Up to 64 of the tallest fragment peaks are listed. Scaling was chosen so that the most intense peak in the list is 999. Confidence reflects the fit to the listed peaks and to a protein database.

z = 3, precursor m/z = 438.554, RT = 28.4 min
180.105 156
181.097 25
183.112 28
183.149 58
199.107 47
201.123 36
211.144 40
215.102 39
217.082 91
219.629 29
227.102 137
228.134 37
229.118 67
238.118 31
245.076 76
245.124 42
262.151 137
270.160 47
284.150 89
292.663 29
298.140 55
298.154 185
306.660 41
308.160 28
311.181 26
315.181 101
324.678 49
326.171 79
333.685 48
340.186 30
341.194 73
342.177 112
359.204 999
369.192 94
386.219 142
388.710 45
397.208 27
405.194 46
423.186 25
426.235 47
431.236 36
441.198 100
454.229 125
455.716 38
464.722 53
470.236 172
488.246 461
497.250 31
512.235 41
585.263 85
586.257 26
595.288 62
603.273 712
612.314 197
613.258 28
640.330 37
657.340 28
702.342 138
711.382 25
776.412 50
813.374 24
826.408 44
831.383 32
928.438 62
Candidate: WKAPEVDEPSR
Assignment confidence: 99%
PTMs: none | Formula: C58H88N16O19 | Monoisotopic mass: 1312.6412 Da | Matched intensity: 83% | Organism: Chaetomium thermophilum | Observed mass: 1312.640 Da | Order not fixed by the main ion series: W1-K2, S10-R11
Annotation: 180.11 (y3++), 199.11 (int. PE-CO), 201.12 (int. EV-CO), 215.10 (int. VD), 217.08 (int. DE-CO), 227.10 (int. PE), 229.12 (int. EV), 245.08 (int. DE), 245.12 (y2-NH3), 262.15 (y2), 298.14 (int. APE), 298.15 (b2-NH3), 306.66 (b5++), 308.16 (int. PEV-H2O), 315.18 (b2), 326.17 (int. PEV), 341.19 (y3-H2O), 342.18 (y3-NH3), 359.20 (y3), 369.19 (b3-NH3), 386.22 (b3), 397.21 (int. APEV), 405.19 (b7-NH3++), 426.24 (int. KAPE), 441.20 (int. PEVD), 455.72 (y8-H2O++), 464.72 (y8++), 470.24 (y4-H2O), 488.25 (y4), 585.26 (y5-H2O), 595.29 (b5-NH3), 603.27 (y5), 612.31 (b5), 702.34 (y6), 711.38 (b6), 813.37 (y7-H2O), 826.41 (b7), 831.38 (y7), 928.44 (y8)

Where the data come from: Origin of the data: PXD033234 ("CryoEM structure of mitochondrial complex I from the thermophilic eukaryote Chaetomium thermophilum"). Material from Thermochaetoides thermophila was analysed. Sample conditions: material: purified mitochondrial complex I. Digested with trypsin. Setup: Orbitrap Fusion Lumos, HCD.